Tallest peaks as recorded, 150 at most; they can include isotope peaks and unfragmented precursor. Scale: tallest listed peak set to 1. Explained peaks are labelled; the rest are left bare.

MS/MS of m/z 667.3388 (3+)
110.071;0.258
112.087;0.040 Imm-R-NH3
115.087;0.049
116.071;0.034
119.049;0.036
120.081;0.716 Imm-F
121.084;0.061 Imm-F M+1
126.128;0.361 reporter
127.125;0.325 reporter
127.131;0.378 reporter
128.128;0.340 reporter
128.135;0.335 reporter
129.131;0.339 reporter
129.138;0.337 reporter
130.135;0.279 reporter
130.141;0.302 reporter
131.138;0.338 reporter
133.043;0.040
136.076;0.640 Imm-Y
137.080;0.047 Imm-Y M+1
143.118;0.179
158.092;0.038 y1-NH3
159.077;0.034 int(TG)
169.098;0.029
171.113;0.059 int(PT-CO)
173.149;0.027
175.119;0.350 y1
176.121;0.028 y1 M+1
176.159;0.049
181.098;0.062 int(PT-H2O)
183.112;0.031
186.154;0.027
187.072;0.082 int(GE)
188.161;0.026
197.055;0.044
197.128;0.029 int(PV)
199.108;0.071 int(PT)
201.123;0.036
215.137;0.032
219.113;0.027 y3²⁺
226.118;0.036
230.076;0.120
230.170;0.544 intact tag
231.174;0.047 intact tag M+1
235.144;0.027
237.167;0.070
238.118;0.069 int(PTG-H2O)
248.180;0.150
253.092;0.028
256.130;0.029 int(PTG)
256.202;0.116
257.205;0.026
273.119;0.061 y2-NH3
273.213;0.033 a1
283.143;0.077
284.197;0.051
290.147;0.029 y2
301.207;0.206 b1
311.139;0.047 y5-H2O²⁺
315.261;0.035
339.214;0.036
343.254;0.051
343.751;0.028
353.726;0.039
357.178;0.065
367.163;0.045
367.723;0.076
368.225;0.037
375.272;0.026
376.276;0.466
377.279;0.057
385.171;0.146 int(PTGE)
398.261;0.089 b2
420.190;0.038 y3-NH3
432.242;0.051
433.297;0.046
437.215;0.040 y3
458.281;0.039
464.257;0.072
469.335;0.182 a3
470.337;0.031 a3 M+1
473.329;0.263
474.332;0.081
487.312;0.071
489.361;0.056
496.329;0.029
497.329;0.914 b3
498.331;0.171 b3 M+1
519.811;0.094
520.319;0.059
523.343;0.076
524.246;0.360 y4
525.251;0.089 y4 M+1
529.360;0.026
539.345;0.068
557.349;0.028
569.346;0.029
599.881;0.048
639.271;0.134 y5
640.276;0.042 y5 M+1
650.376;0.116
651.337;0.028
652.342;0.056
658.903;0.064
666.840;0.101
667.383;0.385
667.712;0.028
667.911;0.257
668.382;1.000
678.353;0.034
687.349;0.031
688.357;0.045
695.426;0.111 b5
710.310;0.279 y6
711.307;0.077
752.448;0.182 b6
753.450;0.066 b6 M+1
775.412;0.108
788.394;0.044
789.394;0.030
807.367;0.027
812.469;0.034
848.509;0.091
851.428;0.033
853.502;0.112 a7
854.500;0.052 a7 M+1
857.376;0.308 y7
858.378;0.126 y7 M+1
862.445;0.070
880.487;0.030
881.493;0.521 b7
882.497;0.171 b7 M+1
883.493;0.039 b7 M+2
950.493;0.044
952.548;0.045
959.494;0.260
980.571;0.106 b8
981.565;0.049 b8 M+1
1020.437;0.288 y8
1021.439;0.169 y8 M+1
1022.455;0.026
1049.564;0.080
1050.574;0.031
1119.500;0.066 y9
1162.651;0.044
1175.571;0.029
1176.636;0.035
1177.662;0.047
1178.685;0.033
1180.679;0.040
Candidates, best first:
1) [TMT6plex]-APVPTGEVYFADSFDR 0.99
Modifications: a TMT 6/10/11-plex tag on the N-terminus | Chemical formula: C89[13C]4H135N20[15N]O28 | Precursor mass error: +2.8 ppm | Backbone bonds with an ion: 14 of 15 | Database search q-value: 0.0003 | Protein: Calnexin (CANX, P27824) | Residues: 62-77 | Neutral mass: 1998.995 Da

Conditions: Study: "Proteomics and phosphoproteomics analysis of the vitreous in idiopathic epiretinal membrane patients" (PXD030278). Material from Homo sapiens was analysed. Enzyme: trypsin. Which instrument and fragmentation? Orbitrap Exploris 480 and HCD.